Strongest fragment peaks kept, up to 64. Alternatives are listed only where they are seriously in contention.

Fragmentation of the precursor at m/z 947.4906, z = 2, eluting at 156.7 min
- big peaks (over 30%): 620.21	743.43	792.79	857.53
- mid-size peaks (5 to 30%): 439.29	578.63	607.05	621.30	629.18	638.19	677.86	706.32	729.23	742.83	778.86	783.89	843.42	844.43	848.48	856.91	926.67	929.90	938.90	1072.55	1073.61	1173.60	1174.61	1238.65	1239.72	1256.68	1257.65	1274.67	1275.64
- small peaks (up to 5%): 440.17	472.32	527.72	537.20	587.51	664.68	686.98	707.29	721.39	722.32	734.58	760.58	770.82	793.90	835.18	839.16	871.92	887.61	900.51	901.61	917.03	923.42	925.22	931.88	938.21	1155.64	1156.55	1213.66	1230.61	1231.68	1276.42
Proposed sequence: [+229.1629]-LEAYHTQTTPLVEY
Certainty: very high
Calculated monoisotopic mass: 1892.9723 Da | Matched intensity: 43% | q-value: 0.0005 | Order not shown by the fragments: L1-E2, A3-Y4, T6-Q7, P10-L11
Annotated peaks: 472.32 [b2], 620.21 [y5], 621.30 [y5 iso1], 706.32 [b4], 707.29 [b4 iso1], 721.39 [y6], 742.83 [b11 2+], 792.79 [b12 2+], 843.42 [b5], 844.43 [b5 iso1], 856.91 [b13 2+], 926.67 [b6-H2O], 1072.55 [b7], 1073.61 [b7 iso1], 1155.64 [b8-H2O], 1173.60 [b8], 1256.68 [b9-H2O], 1257.65 [b9-NH3], 1274.67 [b9]

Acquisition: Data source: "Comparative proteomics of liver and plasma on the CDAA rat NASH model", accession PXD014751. Species of origin: Rattus norvegicus. Conditions of this sample: strain: Han Wistar (RjHan:WI); time: 12 weeks on diet; diet: CDAA and CSAA animals mixed in one TMT plex. Peptides were produced with trypsin as the protease. Tandem mass spectra were obtained on Orbitrap Fusion Lumos by means of CID fragmentation. Expect fragment mass errors of up to 0.5 m/z.